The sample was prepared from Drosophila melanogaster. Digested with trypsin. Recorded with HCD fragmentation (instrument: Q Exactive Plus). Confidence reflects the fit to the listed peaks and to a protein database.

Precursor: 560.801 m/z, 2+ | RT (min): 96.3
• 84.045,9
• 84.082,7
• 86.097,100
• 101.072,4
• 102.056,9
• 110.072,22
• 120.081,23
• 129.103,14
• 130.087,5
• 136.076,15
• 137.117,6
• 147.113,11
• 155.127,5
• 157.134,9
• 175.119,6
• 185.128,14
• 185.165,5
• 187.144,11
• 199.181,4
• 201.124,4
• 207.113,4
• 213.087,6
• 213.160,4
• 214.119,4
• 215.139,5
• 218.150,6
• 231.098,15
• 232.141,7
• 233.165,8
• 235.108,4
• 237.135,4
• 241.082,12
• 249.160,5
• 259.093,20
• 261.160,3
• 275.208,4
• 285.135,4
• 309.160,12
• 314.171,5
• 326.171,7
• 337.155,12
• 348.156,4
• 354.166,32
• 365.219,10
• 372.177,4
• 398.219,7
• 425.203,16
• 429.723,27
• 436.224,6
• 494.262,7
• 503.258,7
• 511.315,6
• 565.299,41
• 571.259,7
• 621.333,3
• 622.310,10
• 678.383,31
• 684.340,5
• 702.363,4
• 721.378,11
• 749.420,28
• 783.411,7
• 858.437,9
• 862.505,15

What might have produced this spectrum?
  EQ[+0.9840]LAIAEFAK: 98%

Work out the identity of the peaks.
84.045 = imm(E-H2O), 84.082 = imm(K-NH3), 86.097 = imm(L/I), 102.056 = a1, 120.081 = imm(F), 129.103 = y1-H2O, 130.087 = y1-NH3, 147.113 = y1, 157.134 = int LA-CO, 185.128 = int LA, 201.124 = y2-NH3, 218.150 = y2, 231.098 = a2, 241.082 = b2-H2O, 259.093 = b2, 314.171 = int Q[+0.9840]LA, 348.156 = int AEF, 354.166 = b3-H2O, 365.219 = y3, 372.177 = b3, 425.203 = b4-H2O, 494.262 = y4, 565.299 = y5, 678.383 = y6, 749.420 = y7, 862.505 = y8

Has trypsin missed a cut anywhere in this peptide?
No missed cleavages.

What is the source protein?
T-complex protein 1 subunit alpha (CCT1, P12613), residues 437 to 446.

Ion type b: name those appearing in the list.
b2 and b3.

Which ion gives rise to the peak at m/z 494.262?
m/z 494.262 is due to y4, that is, the last 4 residues (EFAK), charge 1+.